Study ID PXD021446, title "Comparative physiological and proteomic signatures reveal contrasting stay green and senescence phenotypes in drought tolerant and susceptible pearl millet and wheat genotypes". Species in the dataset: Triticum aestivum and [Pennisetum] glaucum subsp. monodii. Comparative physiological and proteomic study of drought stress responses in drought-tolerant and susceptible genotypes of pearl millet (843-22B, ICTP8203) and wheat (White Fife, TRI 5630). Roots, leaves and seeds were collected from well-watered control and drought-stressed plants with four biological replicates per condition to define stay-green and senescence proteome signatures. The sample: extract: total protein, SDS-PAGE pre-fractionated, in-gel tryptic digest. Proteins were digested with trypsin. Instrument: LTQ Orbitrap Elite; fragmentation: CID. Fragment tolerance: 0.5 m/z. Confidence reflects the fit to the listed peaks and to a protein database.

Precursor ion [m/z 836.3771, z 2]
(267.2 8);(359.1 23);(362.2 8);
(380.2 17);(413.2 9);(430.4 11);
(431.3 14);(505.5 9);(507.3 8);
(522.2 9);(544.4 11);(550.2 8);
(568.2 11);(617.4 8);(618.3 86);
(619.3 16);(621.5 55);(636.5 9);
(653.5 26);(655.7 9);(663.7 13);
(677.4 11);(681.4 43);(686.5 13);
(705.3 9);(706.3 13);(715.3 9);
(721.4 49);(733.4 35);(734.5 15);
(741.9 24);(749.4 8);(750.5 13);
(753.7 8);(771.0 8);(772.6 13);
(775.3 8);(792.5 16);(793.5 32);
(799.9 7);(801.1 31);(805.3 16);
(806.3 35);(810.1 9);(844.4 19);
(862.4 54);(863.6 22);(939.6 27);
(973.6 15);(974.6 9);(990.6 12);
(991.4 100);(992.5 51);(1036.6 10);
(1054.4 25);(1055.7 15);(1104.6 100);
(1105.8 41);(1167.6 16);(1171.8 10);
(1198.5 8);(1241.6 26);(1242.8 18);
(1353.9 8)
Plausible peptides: {"ATEEHLEEDGSDIAR": 0.99}
Molecular formula: C67H106N20O30
Theoretical neutral mass: 1670.7384 Da
Precursor error: +0.8 ppm
Measured neutral mass: 1670.740 Da
Residues whose order the peaks leave open: G10-S11, I13-A14
Peak assignments:
y3 359.1
b4-H2O 413.2
b4 431.3
b5-H2O 550.2
b5 568.2
y6 618.3
y6 isotope 619.3
y11(2+) 621.5
b6 681.4
y7 733.4
y7 isotope 734.5
b14(2+) 749.4
y13(2+) 750.5
y14(2+) 801.1
y8-H2O 844.4
y8 862.4
y8 isotope 863.6
y9 991.4
y9 isotope 992.5
b9 1054.4
y10 1104.6
b11 1198.5
y11 1241.6
y11 isotope 1242.8